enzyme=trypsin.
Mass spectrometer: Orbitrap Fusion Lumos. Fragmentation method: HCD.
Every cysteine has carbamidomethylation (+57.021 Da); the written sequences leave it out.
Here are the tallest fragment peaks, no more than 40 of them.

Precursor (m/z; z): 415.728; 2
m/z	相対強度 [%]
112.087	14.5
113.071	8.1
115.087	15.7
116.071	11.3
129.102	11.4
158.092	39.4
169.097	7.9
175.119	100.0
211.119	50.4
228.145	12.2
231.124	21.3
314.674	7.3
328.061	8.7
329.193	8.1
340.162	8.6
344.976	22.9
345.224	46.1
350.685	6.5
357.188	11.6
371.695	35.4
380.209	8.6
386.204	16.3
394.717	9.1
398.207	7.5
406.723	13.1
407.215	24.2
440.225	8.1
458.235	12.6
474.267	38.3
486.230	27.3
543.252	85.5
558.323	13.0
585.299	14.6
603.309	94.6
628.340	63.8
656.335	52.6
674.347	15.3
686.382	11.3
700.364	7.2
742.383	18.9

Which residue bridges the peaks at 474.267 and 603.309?
Taking the difference yields 129.042, in agreement with glutamate (E), residue mass 129.043.

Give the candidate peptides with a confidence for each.
AREEGIR - very likely

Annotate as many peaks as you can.
- imm(R-NH3), 112.087
- y1-NH3, 158.092
- y1, 175.119
- b2-NH3, 211.119
- b2, 228.145
- a3, 329.193
- b3-NH3, 340.162
- y3, 345.224
- b3, 357.188
- y6-NH3^2+, 371.695
- y6^2+, 380.209
- parent-H2O^2+, 406.723
- parent-NH3^2+, 407.215
- a4, 458.235
- y4, 474.267
- b4, 486.230
- b5, 543.252
- y5-H2O, 585.299
- y5, 603.309
- a6, 628.340
- b6, 656.335
- y6-NH3, 742.383

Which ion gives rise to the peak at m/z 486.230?
The peak at m/z 486.230 belongs to b4, i.e. the first 4 residues (AREE), charge 1+.